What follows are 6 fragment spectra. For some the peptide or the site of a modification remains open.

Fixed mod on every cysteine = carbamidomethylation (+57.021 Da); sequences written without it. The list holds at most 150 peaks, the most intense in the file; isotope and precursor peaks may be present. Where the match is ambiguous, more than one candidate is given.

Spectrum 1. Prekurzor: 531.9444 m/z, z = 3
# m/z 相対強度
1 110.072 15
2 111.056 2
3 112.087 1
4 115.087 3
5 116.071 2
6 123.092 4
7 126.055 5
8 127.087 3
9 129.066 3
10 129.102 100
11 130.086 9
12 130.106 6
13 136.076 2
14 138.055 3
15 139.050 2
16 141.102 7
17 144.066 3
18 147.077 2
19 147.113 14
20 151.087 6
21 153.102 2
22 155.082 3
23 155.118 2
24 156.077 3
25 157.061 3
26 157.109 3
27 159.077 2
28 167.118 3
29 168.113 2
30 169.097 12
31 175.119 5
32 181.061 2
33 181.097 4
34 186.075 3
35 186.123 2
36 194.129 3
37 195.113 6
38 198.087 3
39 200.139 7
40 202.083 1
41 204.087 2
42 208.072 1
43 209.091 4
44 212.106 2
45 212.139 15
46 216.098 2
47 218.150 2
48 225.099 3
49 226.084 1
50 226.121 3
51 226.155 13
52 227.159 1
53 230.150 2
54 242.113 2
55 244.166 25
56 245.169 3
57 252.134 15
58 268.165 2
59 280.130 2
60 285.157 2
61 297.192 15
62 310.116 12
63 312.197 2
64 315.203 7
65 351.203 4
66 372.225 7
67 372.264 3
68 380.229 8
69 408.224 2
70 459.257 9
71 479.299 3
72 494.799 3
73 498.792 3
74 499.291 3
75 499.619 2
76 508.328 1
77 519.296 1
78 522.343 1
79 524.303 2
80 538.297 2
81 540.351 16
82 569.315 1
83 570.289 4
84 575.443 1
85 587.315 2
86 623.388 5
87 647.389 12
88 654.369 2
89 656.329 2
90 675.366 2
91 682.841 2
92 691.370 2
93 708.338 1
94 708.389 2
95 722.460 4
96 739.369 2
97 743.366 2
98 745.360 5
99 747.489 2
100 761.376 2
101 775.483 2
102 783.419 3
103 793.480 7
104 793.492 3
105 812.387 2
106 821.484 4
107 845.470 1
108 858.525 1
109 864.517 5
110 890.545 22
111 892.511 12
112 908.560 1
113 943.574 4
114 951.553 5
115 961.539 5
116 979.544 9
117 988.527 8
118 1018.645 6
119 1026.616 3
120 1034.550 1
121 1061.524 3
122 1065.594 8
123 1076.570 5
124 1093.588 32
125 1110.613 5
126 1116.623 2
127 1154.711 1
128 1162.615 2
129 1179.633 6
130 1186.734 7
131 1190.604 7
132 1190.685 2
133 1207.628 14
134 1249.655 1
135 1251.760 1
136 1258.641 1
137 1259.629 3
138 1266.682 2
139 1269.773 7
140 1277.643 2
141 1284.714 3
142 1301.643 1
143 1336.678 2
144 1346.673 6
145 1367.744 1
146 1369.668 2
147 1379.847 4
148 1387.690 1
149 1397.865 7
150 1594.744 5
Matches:
1) KTDVYAQNNTSKPK | very weak
Explained peaks: y1 = 147.11; y2 = 244.17; y3 = 372.26; y11 = 1249.66; y12^2 = 682.84; b2 = 230.15; y1-H2O = 129.10; y1-NH3 = 130.09; y2-H2O = 226.16; y12-H2O = 1346.67; b2-H2O = 212.14; immonium Y = 136.08; y1-H2O+i = 130.11; y2-H2O+i = 227.16; y2+i = 245.17

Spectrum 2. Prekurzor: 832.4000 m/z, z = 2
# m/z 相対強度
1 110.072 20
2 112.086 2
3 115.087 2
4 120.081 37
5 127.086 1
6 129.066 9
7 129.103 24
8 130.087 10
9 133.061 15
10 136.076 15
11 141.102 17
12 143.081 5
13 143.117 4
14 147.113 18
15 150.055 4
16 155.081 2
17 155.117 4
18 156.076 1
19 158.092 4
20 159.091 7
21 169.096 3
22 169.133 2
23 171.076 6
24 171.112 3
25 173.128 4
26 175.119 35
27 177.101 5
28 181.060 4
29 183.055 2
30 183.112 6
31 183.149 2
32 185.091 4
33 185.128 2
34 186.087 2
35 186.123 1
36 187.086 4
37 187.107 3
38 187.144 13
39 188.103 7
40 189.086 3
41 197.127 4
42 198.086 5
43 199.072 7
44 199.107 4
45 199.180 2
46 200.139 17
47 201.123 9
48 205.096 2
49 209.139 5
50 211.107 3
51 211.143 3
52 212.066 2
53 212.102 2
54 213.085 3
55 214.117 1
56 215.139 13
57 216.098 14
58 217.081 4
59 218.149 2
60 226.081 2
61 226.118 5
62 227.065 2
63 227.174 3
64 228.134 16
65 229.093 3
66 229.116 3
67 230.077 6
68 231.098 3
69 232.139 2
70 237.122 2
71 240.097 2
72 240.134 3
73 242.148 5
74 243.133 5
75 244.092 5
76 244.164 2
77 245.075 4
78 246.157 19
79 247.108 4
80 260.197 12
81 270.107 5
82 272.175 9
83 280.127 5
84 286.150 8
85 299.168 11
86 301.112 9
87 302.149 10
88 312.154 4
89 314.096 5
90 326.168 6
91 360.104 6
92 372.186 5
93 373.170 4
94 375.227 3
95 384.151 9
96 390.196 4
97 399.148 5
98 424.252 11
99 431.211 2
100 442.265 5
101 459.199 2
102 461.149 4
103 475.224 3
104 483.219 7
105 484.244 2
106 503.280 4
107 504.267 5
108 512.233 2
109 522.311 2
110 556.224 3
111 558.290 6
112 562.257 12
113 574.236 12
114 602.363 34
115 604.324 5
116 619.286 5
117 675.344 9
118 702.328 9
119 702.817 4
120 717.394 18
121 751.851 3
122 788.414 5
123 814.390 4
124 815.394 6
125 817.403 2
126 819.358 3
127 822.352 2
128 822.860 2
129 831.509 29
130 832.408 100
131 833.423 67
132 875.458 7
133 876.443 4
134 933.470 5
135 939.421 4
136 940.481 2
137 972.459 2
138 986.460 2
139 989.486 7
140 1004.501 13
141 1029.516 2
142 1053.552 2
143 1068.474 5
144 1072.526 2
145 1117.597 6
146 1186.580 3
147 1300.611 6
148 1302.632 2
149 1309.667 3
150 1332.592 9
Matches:
1) LWNNM[Oxidation]NSLLSNDAR | strong
Explained peaks: y1 = 175.12; y2 = 246.16; y4 = 475.22; y5 = 562.26; y6 = 675.34; y7 = 788.41; y8 = 875.46; y9 = 989.49; y1-NH3 = 158.09; y9-NH3 = 972.46; y11-CH4SO = 1186.58; a2 = 272.18; immonium R-NH3 = 112.09; immonium W = 159.09

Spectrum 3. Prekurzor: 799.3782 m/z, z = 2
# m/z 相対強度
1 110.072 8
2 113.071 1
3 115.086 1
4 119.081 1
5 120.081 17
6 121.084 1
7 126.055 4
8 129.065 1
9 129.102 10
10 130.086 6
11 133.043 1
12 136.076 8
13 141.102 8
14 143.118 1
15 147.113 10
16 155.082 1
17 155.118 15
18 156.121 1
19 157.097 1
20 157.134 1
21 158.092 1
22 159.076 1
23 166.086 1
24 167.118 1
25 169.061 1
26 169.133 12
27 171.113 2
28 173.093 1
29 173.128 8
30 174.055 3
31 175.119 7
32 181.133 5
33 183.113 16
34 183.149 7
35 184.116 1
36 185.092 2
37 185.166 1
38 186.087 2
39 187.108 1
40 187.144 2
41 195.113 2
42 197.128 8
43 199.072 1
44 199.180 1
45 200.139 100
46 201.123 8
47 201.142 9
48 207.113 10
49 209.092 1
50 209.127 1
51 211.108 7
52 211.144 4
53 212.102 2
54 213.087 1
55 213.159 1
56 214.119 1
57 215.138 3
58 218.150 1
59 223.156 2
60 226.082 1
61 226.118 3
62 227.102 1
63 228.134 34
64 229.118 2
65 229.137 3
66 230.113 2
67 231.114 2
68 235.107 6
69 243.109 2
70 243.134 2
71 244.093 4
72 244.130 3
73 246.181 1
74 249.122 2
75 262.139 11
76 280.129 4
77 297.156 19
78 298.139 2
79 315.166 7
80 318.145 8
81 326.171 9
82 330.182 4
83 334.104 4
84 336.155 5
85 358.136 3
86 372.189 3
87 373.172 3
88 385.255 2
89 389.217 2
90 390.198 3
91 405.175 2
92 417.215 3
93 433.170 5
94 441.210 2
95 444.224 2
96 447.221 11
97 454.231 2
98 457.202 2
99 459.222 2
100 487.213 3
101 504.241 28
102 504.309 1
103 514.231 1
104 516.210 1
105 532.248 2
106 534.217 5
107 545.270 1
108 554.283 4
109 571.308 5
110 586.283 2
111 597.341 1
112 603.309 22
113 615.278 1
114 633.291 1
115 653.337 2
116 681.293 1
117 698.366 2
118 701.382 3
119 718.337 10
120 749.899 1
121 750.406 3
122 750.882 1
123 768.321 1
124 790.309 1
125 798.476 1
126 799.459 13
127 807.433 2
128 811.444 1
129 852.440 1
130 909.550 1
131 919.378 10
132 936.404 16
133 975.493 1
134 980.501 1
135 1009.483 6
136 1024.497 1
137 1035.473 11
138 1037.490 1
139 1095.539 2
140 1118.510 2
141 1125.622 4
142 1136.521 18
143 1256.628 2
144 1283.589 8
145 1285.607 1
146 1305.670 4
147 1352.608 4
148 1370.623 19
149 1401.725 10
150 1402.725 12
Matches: no reliable match

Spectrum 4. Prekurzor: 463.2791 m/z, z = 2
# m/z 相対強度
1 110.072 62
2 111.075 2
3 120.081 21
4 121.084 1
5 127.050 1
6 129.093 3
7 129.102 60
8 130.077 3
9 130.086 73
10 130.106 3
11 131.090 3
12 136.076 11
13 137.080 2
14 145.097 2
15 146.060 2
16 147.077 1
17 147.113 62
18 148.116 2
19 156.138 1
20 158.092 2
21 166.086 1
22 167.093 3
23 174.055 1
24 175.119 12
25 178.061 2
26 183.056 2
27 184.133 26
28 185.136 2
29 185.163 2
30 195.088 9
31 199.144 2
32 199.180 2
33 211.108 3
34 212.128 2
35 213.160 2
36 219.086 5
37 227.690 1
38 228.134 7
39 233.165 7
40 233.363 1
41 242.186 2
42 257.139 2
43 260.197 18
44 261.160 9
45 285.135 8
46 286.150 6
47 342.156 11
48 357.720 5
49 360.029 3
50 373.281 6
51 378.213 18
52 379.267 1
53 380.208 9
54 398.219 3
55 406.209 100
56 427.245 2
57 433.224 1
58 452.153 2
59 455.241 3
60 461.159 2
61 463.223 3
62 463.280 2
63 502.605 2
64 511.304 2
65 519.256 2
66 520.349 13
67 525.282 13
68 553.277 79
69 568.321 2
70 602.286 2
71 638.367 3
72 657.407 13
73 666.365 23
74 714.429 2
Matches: not identified

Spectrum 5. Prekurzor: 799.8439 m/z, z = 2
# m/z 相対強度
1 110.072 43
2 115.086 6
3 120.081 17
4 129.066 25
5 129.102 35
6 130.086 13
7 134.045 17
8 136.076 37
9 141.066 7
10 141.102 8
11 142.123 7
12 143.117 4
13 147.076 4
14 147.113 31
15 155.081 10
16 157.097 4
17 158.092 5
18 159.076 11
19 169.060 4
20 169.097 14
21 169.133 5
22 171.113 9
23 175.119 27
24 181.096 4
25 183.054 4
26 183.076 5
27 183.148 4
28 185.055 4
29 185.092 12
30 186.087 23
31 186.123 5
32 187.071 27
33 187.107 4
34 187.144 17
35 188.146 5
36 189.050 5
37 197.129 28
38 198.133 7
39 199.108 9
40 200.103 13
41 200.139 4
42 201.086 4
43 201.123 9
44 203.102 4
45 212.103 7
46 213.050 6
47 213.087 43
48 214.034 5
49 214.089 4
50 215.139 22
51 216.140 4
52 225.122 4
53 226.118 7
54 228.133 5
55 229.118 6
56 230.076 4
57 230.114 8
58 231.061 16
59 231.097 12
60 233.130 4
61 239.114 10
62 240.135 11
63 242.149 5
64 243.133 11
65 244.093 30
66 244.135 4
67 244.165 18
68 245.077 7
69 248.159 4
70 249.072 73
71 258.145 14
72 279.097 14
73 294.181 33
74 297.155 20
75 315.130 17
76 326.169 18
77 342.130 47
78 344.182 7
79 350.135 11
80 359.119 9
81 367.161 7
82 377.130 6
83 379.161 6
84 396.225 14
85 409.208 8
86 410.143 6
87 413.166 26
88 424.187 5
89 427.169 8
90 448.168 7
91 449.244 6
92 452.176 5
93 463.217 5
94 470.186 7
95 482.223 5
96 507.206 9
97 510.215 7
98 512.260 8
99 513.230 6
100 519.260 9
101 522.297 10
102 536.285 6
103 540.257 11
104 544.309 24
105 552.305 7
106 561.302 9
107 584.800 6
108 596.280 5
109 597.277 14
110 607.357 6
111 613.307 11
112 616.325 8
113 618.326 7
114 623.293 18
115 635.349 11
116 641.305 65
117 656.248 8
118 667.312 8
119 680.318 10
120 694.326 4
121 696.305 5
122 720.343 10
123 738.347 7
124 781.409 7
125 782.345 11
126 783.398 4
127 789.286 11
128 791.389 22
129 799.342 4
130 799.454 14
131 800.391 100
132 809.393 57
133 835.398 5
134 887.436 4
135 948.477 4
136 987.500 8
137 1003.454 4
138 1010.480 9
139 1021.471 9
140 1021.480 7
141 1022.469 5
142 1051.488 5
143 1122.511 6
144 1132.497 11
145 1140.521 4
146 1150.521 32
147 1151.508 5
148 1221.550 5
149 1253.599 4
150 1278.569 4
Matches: no reliable match

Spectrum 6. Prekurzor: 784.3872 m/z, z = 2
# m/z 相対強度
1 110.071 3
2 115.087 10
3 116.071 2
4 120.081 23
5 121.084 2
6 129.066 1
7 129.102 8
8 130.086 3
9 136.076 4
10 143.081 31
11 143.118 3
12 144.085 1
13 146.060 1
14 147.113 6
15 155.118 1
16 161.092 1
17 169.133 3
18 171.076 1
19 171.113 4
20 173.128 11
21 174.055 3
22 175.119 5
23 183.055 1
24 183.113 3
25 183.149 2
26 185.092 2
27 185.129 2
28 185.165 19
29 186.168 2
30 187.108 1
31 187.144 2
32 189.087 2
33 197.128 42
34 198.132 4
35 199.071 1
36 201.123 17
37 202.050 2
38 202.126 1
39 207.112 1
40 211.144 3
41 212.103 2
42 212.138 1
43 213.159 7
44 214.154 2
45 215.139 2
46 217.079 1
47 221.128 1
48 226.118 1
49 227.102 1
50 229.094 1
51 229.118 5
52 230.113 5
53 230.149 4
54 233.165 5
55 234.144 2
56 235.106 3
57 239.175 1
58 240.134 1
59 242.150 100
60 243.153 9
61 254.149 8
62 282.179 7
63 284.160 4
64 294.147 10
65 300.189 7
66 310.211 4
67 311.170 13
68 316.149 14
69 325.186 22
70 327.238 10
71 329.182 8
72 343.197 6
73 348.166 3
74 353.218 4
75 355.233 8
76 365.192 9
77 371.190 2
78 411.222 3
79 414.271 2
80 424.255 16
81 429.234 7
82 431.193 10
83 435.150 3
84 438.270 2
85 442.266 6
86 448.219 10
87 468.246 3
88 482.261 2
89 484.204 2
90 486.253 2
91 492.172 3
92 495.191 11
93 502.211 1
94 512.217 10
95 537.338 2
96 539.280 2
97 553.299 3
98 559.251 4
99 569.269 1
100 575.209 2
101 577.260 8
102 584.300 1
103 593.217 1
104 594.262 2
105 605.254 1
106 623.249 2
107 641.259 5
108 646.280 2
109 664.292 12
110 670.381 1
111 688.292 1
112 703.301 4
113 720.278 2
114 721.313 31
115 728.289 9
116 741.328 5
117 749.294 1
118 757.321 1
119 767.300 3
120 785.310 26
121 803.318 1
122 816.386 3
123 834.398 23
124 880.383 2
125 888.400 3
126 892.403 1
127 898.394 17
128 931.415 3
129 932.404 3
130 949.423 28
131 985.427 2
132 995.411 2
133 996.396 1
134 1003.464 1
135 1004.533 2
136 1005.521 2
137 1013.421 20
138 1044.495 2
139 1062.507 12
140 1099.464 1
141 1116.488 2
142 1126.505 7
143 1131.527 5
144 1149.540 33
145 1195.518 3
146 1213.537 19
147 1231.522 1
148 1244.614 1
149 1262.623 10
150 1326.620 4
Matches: no confident match

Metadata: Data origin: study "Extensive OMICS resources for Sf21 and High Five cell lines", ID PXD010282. Organisms in this study: Spodoptera frugiperda and Trichoplusia ni. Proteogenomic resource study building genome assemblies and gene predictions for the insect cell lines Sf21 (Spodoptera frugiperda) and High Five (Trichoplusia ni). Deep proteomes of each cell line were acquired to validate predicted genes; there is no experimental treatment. Digestion of the proteins employed trypsin. Fragment m/z values are singly charged equivalents where a charge could be assigned, and as recorded otherwise.